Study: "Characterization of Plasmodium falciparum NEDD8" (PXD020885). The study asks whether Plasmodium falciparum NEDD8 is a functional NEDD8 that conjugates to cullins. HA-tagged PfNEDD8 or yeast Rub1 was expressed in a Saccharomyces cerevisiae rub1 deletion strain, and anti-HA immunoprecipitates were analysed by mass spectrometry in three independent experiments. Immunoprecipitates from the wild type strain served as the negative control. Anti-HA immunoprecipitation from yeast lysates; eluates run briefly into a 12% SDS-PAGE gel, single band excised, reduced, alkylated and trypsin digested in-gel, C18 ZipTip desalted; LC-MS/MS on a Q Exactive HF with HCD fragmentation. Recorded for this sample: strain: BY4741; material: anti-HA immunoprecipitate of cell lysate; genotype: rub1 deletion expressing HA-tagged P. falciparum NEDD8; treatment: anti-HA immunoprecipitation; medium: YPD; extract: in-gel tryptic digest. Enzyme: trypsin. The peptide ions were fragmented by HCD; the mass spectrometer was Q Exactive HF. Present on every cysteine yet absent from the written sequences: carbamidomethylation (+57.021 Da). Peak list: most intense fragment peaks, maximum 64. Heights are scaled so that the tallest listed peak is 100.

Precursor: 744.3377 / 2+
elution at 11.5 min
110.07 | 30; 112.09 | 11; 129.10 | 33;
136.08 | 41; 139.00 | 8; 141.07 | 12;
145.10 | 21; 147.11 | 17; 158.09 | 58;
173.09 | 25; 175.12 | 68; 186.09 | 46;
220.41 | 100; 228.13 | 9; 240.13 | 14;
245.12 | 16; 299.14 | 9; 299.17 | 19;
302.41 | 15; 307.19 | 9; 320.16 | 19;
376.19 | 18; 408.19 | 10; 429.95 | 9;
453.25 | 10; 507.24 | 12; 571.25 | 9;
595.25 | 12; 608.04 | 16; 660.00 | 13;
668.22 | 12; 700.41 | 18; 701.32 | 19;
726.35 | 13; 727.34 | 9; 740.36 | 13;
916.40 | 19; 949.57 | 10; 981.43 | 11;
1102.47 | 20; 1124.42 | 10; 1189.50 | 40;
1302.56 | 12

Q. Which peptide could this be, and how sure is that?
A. NALSGENTGHMSNR [confident]

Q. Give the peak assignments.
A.
- y1, 175.12
- a2, 158.09
- b2, 186.09
- y11, 1189.50
- H immonium, 110.07
- y10, 1102.47
- y6, 701.32
- b3, 299.17
- y8, 916.40
- y3, 376.19
- y11^2, 595.25
- y4, 507.24
- y12, 1302.56
- R-NH3 immonium, 112.09
- b10, 981.43

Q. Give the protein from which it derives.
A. THO complex subunit 2 (THO2, P53552), residues 968 to 981.

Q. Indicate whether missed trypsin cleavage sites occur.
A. No, none.